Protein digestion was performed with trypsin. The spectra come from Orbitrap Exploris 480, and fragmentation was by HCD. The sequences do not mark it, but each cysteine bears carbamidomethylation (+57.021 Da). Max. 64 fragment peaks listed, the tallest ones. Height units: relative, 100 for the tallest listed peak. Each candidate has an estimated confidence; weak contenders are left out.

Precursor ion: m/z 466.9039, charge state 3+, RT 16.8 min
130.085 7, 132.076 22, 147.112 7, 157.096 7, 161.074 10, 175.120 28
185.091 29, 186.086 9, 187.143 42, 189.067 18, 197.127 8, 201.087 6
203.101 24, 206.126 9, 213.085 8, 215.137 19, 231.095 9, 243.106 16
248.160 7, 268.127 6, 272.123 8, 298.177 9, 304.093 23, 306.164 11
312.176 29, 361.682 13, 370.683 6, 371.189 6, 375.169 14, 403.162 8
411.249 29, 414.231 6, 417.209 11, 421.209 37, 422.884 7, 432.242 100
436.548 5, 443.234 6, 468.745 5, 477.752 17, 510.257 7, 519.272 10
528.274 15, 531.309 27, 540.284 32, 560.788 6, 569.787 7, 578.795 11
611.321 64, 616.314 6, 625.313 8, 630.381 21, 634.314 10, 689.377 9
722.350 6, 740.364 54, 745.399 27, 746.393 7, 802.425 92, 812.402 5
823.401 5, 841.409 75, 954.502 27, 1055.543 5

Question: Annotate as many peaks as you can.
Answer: {"y7": 841.409, "y5": 611.321, "y6": 740.364, "internal TL-CO": 187.143, "y7(2+)": 421.209, "y4": 540.284, "y2": 312.176, "y3": 411.249, "internal TT-H2O": 185.091, "y1": 175.120, "y8": 954.502, "internal TT": 203.101, "internal TL": 215.137, "y8(2+)": 477.752, "b3": 243.106, "y9(2+)": 528.274, "y6-H2O(2+)": 361.682, "y10(2+)": 578.795, "y5(2+)": 306.164, "y11-NH3(2+)": 634.314, "y9-H2O(2+)": 519.272, "y3(2+)": 206.126, "internal TE": 231.095, "internal GQ": 186.086, "internal TL-H2O": 197.127, "internal TE-H2O": 213.085, "y10-H2O(2+)": 569.787, "y6-H2O": 722.350, "internal EA": 201.087, "y6(2+)": 370.683, "y8-H2O(2+)": 468.745, "y9": 1055.543, "y7-H2O": 823.401}

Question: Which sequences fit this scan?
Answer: GGQTTLTEAEVHR (confident)